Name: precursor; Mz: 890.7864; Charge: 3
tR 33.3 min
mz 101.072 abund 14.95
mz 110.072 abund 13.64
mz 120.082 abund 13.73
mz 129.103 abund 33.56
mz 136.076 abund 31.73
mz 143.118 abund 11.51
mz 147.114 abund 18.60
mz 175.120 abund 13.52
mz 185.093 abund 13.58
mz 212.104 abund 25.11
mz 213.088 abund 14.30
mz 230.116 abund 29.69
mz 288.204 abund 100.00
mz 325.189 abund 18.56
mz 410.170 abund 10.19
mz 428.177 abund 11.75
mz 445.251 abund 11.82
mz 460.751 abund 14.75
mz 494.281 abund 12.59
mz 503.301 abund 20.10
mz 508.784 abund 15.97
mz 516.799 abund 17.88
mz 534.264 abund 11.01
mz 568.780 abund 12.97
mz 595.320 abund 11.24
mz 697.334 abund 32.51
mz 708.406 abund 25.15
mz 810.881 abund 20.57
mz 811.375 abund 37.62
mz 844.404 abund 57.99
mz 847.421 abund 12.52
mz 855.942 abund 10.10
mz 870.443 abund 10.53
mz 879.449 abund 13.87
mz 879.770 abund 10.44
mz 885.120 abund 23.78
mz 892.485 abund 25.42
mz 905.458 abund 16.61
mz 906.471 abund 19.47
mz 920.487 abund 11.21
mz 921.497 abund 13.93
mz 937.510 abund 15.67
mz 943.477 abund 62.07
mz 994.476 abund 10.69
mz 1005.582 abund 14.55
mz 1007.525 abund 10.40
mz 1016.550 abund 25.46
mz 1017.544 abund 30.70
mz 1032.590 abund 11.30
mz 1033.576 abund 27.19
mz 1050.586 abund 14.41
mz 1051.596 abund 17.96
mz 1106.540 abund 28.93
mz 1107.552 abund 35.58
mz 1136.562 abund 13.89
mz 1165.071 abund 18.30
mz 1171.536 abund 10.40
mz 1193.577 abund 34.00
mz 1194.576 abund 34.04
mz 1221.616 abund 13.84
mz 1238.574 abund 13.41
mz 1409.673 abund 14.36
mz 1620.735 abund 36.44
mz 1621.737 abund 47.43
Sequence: QTILTKDHIPDSQSYVFYMDIR
Estimated confidence: firm
Chemical formula: C120H184N30O37S
Calculated mass: 2669.3159 Da
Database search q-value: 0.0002
Residues the ladder does not order: Q1-T2, I3-H8, P10-Q13, M19-D20
Matched peaks:
175.12,y1
288.20,y2
534.26,y4
697.33,y5
844.40,y6
943.48,y7
1106.54,y8
1193.58,y9
1620.74,y13
810.88,y13^2
230.12,b2
937.51,b8
1050.59,b9
212.10,b2-18
213.09,b2-17
325.19,b3-18
920.49,b8-17
460.75,b8-17^2
1032.59,b9-18
1033.58,b9-17
516.80,b9-18^2
905.46,b16-17^2
101.07,a1
885.12,parent-17^3
428.18,int. PDSQ
110.07,imm. H
120.08,imm. F
136.08,imm. Y
1051.60,b9 isotope
1107.55,y8 isotope
1194.58,y9 isotope
1621.74,y13 isotope

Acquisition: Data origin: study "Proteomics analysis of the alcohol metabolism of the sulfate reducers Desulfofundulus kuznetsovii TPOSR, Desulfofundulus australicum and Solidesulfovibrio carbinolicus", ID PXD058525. Recorded for this sample: material: cells; genotype: wild type; treatment: electron donor: methanol; dose: 20 mM; medium: sulfate basal medium with cobalt and vitamin B12; time: mid-exponential phase. Digestion was done with trypsin. Tandem mass spectra were obtained on Orbitrap Exploris 480 by means of HCD fragmentation.